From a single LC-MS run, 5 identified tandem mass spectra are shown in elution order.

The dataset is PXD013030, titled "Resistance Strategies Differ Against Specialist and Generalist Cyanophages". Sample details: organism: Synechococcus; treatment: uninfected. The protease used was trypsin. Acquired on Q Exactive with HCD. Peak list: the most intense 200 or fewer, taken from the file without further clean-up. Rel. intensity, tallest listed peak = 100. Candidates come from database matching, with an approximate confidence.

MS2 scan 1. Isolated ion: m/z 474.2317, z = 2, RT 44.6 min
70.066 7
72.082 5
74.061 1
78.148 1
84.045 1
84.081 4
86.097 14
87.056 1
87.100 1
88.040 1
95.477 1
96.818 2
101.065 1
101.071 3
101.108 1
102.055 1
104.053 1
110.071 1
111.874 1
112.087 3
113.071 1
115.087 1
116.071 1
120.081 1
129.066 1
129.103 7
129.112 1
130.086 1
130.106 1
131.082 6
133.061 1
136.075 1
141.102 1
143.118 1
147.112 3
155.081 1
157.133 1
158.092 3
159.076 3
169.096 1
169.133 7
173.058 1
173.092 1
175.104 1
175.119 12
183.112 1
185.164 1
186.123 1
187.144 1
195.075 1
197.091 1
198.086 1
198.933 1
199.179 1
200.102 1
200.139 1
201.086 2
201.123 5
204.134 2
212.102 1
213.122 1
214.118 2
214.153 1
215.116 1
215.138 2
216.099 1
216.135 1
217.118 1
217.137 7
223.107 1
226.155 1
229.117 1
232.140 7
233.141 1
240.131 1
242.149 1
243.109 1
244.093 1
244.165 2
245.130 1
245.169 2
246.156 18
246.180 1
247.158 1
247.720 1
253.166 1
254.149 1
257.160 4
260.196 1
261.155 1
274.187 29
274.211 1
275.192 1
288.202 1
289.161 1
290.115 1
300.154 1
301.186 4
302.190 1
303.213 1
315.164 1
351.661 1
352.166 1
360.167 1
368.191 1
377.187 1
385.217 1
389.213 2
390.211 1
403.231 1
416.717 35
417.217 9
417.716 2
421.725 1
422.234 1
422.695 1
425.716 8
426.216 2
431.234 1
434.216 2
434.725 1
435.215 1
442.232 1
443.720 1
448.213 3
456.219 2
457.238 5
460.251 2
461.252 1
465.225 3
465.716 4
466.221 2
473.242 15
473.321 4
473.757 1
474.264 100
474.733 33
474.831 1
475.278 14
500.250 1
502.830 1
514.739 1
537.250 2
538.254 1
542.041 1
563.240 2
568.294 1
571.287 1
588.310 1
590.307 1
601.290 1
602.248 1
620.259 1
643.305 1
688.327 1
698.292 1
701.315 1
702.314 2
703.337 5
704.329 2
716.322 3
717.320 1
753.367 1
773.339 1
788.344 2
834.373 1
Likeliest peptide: DLRDSEGR
ID confidence: 99%
Ion assignments: 175.119 y1, 232.140 y2, 448.213 y4, 563.240 y5, 416.717 y7++, 229.117 b2, 385.217 b3, 500.250 b4, 716.322 b6, 773.339 b7, 158.092 y1-NH3, 215.116 y2-NH3, 216.099 y4-NH3++, 702.314 y6-NH3, 351.661 y6-NH3++, 368.191 b3-NH3, 88.040 a1, 201.123 a2, 688.327 a6, 465.225 p-H2O++, 465.716 p-NH3++, 84.045 imm E-H2O, 86.097 imm L/I, 102.055 imm E, 112.087 imm R-NH3, 129.112 imm R, 87.100 imm L/I iso1, 233.141 y2 iso1, 417.217 y7++ iso1, 417.716 y7++ iso2, 466.221 p-NH3++ iso1, 717.320 b6 iso1

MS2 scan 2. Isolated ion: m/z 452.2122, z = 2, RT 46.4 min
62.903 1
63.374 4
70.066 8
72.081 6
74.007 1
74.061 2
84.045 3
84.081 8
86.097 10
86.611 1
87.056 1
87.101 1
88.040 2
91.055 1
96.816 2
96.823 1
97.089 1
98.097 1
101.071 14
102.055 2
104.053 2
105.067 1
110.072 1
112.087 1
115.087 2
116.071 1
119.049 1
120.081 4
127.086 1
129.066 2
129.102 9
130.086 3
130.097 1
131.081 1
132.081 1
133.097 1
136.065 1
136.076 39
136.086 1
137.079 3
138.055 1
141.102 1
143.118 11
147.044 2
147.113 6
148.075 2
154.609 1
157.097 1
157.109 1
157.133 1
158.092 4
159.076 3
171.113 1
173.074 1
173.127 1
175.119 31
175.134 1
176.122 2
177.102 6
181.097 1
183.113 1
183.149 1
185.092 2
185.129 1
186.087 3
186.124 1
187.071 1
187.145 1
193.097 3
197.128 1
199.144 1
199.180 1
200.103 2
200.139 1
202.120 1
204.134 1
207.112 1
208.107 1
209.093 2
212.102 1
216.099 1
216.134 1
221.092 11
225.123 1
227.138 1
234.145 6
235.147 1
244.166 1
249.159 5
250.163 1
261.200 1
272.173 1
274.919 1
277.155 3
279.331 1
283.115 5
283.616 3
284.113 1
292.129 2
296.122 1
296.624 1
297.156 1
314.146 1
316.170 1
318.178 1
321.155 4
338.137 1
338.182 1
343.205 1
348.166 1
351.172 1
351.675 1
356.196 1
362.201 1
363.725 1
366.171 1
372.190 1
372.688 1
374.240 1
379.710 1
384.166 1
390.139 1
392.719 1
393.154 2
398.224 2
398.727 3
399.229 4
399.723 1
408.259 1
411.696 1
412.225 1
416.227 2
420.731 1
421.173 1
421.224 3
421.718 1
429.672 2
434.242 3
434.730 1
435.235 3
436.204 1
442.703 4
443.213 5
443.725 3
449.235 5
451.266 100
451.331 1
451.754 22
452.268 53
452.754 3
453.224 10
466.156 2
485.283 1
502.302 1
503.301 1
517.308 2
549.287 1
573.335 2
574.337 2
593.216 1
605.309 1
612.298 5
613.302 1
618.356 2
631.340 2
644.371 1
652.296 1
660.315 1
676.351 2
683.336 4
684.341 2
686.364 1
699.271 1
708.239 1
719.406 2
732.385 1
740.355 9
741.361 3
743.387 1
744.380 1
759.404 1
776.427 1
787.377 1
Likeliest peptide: YGAYSQSK
ID confidence: 99%
Ion assignments: 147.113 y1, 234.145 y2, 362.201 y3, 449.235 y4, 225.123 y4++, 612.298 y5, 683.336 y6, 740.355 y7, 221.092 b2, 292.129 b3, 129.102 y1-H2O, 130.086 y1-NH3, 216.134 y2-H2O, 193.097 a2, 443.213 p-H2O++, 84.045 imm Q-NH3, 84.081 imm K-NH3, 101.071 imm Q, 136.076 imm Y, 137.079 imm Y iso1, 235.147 y2 iso1, 613.302 y5 iso1, 684.341 y6 iso1, 741.361 y7 iso1

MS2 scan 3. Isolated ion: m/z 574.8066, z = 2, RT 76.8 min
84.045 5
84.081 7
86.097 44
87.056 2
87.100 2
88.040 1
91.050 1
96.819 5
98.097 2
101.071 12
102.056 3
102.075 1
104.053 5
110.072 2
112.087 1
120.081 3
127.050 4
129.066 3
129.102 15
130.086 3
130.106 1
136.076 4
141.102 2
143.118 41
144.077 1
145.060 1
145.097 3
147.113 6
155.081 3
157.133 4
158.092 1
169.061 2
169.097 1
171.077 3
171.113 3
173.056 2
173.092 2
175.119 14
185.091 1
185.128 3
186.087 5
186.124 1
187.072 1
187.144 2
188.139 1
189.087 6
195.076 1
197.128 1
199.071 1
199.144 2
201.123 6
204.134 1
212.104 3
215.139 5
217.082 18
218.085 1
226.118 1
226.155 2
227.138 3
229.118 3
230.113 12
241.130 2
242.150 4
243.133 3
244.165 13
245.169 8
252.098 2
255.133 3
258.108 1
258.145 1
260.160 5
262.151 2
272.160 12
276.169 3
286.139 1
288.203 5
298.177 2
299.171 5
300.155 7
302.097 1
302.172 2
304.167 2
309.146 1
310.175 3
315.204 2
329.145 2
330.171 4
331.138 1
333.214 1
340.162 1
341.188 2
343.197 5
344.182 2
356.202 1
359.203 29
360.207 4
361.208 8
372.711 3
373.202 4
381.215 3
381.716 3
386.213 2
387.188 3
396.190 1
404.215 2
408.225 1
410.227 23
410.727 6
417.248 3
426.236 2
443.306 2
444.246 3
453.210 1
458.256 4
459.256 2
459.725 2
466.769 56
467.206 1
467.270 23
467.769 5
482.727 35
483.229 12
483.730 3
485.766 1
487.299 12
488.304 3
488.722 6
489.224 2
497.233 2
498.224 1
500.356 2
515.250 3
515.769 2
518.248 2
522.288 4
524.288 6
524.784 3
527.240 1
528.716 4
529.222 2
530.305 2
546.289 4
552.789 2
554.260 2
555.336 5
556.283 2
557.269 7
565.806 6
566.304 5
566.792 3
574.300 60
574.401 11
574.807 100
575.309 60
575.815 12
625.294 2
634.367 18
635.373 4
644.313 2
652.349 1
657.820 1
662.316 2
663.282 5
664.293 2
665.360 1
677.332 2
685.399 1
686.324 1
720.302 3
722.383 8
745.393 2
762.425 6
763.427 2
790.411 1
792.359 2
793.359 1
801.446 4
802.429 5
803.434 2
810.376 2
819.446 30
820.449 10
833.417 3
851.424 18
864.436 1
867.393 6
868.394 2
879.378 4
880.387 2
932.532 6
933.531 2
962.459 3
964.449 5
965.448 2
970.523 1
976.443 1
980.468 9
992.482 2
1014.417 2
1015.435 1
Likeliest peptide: TDIGQFKPSR
ID confidence: 99%
Ion assignments: 175.119 y1, 262.151 y2, 359.203 y3, 487.299 y4, 634.367 y5, 762.425 y6, 819.446 y7, 410.227 y7++, 932.532 y8, 466.769 y8++, 524.288 y9++, 217.082 b2, 387.188 b4, 515.250 b5, 662.316 b6, 790.411 b7, 158.092 y1-NH3, 745.393 y6-NH3, 372.711 y6-H2O++, 373.202 y6-NH3++, 458.256 y8-NH3++, 515.769 y9-NH3++, 199.071 b2-H2O, 497.233 b5-H2O, 498.224 b5-NH3, 189.087 a2, 302.172 a3, 565.806 p-H2O++, 574.807 p++, 143.118 IG-CO internal, 171.113 IG internal, 185.091 PS internal, 186.087 GQ internal, 201.123 DI-CO internal, 226.155 KP internal, 229.118 DI internal, 276.169 FK internal, 286.139 DIG internal, 299.171 IGQ internal, 84.045 imm Q-NH3, 84.081 imm K-NH3, 86.097 imm L/I, 88.040 imm D, 101.071 imm Q, 112.087 imm R-NH3, 120.081 imm F, 87.100 imm L/I iso1, 102.075 imm Q iso1, 218.085 b2 iso1, 360.207 y3 iso1, 410.727 y7++ iso1, 467.270 y8++ iso1, 467.769 y8++ iso2, 488.304 y4 iso1, 566.304 p-H2O++ iso1, 575.309 p++ iso1, 575.815 p++ iso2, 635.373 y5 iso1, 763.427 y6 iso1, 820.449 y7 iso1, 933.531 y8 iso1

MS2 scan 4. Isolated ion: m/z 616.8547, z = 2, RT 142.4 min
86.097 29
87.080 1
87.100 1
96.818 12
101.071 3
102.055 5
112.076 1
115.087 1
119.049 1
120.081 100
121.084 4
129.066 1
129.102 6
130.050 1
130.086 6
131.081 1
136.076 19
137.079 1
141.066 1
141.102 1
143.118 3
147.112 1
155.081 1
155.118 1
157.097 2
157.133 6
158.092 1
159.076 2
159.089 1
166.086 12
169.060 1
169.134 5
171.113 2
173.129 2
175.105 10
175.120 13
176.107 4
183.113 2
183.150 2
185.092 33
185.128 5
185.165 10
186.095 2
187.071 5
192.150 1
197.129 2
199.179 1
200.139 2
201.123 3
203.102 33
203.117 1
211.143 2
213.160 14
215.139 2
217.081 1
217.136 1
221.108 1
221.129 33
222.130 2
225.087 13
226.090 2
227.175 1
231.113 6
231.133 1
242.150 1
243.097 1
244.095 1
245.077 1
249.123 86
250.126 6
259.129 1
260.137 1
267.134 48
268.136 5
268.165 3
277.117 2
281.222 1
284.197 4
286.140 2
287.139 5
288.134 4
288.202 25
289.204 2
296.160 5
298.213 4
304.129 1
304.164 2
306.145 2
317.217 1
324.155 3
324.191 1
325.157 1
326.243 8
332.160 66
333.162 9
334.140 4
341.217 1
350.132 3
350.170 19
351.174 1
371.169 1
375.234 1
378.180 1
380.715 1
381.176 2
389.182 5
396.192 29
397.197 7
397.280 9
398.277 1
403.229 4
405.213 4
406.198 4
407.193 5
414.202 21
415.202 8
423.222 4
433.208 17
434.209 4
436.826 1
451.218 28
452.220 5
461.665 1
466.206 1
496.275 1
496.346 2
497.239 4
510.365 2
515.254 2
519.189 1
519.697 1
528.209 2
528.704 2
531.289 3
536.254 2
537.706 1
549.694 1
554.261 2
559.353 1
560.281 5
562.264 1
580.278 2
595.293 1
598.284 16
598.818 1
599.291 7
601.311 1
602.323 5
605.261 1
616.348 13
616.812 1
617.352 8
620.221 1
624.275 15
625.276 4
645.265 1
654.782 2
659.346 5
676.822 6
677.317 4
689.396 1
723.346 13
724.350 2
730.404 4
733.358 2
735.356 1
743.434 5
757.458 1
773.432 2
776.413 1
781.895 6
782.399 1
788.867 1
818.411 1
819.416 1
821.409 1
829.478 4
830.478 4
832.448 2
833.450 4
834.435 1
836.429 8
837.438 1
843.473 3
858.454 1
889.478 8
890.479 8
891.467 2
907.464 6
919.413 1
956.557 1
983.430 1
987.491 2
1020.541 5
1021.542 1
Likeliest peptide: VLLALVGTGM(ox)SR
ID confidence: 90%
Ion assignments: 175.120 y1, 466.206 y4, 624.275 y6, 723.346 y7, 836.429 y8, 907.464 y9, 1020.541 y10, 213.160 b2, 326.243 b3, 397.280 b4, 510.365 b5, 158.092 y1-NH3, 560.281 y6-CH4SO, 304.129 y6-NH3++, 659.346 y7-CH4SO, 818.411 y8-H2O, 843.473 y9-CH4SO, 956.557 y10-CH4SO, 185.165 a2, 86.097 imm L/I, 87.100 imm L/I iso1, 625.276 y6 iso1, 724.350 y7 iso1, 819.416 y8-H2O iso1, 837.438 y8 iso1, 1021.542 y10 iso1

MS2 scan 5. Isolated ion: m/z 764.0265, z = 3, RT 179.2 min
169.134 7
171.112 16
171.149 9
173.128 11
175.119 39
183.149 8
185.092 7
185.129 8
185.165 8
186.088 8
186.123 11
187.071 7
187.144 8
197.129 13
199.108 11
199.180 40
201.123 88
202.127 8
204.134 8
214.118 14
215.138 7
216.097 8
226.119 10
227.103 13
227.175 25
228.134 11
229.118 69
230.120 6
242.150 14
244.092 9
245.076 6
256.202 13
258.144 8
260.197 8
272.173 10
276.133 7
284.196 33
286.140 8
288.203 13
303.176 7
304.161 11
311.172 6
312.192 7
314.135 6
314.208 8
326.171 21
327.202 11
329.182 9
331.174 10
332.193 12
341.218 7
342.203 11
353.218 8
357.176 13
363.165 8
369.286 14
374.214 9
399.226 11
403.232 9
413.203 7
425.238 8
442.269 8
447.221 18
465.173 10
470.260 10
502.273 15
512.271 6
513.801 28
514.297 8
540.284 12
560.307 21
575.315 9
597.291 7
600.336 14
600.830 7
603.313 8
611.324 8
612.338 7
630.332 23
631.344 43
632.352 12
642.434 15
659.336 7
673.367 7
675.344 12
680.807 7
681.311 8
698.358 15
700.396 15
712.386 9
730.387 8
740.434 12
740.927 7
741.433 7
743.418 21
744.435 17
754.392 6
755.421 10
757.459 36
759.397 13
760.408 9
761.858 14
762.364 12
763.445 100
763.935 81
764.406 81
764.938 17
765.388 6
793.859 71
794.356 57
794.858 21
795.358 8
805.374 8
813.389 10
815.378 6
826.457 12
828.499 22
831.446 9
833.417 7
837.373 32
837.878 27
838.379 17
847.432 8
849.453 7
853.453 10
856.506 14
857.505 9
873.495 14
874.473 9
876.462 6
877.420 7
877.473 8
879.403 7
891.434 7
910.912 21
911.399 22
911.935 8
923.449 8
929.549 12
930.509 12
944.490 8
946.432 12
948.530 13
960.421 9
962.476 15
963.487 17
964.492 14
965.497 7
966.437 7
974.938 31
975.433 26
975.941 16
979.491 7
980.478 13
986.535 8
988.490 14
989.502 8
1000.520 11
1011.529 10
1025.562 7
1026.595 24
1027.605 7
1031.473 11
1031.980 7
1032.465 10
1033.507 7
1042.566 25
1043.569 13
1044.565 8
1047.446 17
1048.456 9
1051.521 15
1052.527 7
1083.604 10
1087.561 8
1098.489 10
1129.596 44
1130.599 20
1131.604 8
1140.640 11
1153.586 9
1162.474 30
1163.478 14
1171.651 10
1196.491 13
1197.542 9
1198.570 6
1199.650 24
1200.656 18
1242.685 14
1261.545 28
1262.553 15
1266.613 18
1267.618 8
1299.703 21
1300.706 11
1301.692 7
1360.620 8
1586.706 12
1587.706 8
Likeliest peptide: DLLGAFSPEVVDSM(ox)DSAHVER
ID confidence: 99%
Ion assignments: 175.119 y1, 304.161 y2, 403.232 y3, 540.284 y4, 611.324 y5, 698.358 y6, 813.389 y7, 960.421 y8, 1047.446 y9, 1162.474 y10, 1261.545 y11, 1360.620 y12, 680.807 y12++, 1586.706 y14, 793.859 y14++, 837.373 y15++, 910.912 y16++, 946.432 y17++, 974.938 y18++, 1031.473 y19++, 229.118 b2, 342.203 b3, 399.226 b4, 470.260 b5, 1197.542 y11-CH4SO, 761.858 y14-CH4SO++, 805.374 y15-CH4SO++, 966.437 y18-NH3++, 1011.529 b10-H2O, 201.123 a2, 314.208 a3, 442.269 a5, 242.150 LGA internal, 276.133 GAF internal, 314.135 SPE internal, 326.171 PEV internal, 363.165 GAFS internal, 413.203 SPEV internal, 425.238 PEVV internal, 202.127 a2 iso1, 230.120 b2 iso1, 681.311 y12++ iso1, 762.364 y14-CH4SO++ iso1, 794.356 y14++ iso1, 794.858 y14++ iso2, 795.358 y14++ iso3, 837.878 y15++ iso1, 838.379 y15++ iso2, 975.433 y18++ iso1, 975.941 y18++ iso2, 1031.980 y19++ iso1, 1048.456 y9 iso1, 1163.478 y10 iso1, 1262.553 y11 iso1, 1587.706 y14 iso1
Likely interfering peptide: LLGLSGELLQQAQR [z=2] - 227.175 b2, 284.196 b3, 303.176 y2, 374.214 y3, 502.273 y4, 630.332 y5, 743.418 y6, 1042.566 y9, 1129.596 y10, 1242.685 y11, 1299.703 y12